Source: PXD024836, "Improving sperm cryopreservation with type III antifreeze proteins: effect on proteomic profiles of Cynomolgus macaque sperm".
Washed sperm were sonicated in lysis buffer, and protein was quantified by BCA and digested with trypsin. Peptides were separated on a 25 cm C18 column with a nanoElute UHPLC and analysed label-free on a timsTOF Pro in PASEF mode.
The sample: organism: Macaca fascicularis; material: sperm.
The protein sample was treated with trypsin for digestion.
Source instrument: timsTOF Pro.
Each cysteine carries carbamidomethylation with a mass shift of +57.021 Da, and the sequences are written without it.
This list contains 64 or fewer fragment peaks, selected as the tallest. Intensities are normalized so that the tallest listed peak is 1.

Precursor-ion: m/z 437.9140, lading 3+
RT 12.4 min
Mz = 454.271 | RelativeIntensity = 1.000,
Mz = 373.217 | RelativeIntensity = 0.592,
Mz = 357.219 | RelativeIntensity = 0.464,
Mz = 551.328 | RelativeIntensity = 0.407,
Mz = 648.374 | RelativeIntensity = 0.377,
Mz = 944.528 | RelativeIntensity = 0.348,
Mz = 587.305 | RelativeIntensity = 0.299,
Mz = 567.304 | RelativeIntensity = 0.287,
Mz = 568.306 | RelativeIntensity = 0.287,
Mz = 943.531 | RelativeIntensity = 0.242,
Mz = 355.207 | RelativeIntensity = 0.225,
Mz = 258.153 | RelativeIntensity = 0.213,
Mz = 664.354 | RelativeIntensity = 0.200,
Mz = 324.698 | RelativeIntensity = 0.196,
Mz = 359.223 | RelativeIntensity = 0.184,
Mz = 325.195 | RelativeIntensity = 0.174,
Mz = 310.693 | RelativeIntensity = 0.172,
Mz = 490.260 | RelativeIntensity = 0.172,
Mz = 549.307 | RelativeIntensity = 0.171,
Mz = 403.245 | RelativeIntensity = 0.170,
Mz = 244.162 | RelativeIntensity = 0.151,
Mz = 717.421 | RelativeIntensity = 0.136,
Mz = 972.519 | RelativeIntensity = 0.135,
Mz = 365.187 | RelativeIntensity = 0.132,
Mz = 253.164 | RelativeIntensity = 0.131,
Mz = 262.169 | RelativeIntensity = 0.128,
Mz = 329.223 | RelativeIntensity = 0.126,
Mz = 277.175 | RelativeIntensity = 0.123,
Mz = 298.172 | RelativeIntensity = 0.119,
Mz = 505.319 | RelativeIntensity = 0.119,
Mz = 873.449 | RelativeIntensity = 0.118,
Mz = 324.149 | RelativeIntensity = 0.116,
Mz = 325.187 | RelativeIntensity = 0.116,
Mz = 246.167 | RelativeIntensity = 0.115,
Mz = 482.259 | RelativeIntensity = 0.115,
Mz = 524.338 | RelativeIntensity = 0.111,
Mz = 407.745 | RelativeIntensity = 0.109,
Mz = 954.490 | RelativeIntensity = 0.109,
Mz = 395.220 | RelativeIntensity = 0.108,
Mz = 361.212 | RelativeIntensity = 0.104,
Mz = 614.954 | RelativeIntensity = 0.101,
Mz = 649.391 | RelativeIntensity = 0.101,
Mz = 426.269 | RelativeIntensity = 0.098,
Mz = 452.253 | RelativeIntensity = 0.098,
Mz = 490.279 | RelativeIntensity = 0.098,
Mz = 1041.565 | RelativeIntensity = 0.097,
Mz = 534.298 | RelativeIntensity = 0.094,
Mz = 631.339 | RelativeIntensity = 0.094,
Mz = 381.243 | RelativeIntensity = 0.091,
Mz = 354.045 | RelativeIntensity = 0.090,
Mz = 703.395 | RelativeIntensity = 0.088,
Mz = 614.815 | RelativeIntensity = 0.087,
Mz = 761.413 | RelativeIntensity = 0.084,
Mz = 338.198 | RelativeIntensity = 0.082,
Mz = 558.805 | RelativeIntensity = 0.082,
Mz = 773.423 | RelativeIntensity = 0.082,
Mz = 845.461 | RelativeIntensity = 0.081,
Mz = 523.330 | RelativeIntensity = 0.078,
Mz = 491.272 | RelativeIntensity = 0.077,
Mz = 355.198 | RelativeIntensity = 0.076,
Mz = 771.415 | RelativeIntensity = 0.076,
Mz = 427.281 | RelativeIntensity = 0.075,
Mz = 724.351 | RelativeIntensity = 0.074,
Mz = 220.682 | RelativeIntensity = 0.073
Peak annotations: y2 +PK (244.162), y5 +PPE (567.304), y6 +P (664.354), y7 +P (761.413), b3 +PVT (298.172), b4 +R (454.271), b5 +P (551.328), b6 +P (648.374), b7(2+) +P (373.217), y3-H2O (355.198), b5-NH3 (534.298), b6-NH3 (631.339), a5 (523.330), int. PPE (324.149), int. VTR (357.219), int. TRPP (452.253)
First choice: PVTRPPPPPEPK, very high
Modifications: none
Chemical formula: C61H98N16O16
Share of listed intensity explained: 40%
Peptide ends: one end was not made by the enzyme
Stretches of unproven order: P1-T3, P8-E10, P11-K12